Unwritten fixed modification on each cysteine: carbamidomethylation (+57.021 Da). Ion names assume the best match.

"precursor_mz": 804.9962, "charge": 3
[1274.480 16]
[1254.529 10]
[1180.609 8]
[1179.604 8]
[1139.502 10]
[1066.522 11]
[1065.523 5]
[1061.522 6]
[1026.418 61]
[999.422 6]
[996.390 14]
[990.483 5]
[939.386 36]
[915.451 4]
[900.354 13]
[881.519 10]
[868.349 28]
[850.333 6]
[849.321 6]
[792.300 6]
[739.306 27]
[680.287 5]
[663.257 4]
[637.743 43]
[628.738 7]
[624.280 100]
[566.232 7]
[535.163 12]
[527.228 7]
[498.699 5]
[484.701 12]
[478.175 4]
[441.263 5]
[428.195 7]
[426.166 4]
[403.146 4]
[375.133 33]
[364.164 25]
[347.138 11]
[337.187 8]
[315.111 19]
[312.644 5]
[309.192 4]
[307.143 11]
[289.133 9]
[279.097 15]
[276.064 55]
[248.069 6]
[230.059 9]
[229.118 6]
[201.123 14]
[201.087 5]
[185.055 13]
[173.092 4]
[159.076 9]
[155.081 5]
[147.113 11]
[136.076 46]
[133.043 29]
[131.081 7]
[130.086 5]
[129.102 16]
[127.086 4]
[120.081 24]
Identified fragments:
- y1, 147.11
- y2, 307.14
- y3, 364.16
- y8, 939.39
- y9, 1026.42
- y10, 1139.50
- y11, 1254.53
- y17(3+), 680.29
- b2, 276.06
- b3, 375.13
- b4, 535.16
- b5, 663.26
- b6, 792.30
- b7, 849.32
- b8, 996.39
- b8(2+), 498.70
- b10, 1274.48
- b10(2+), 637.74
- y1-18, 129.10
- y1-17, 130.09
- y2-18, 289.13
- b10-18(2+), 628.74
- a1, 133.04
- a2, 248.07
- a3, 347.14
- int. LS, 201.12
- int. DL, 229.12
- int. YD, 279.10
- int. FYD, 426.17
- imm(F), 120.08
- imm(Y), 136.08
Peptide: CDVCKEGFYDLSSEDPFGCK, high
Chemical formula: C102H149N25O37S3 | Explained intensity: 60% | Backbone bonds with an ion: 14 of 19 | Protein: Laminin subunit beta-1 (LAMB1, P07942) | Organism: Homo sapiens | Observed mass: 2411.967 Da | Stretches of unproven order: C1-D2, S13-F17

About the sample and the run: The biological material was derived from Homo sapiens. Conditions of this sample: method: strong cation exchange fractionation; extract: strong cation exchange peptide fraction; fraction: SCX fraction 4. MS/MS fragmentation: HCD.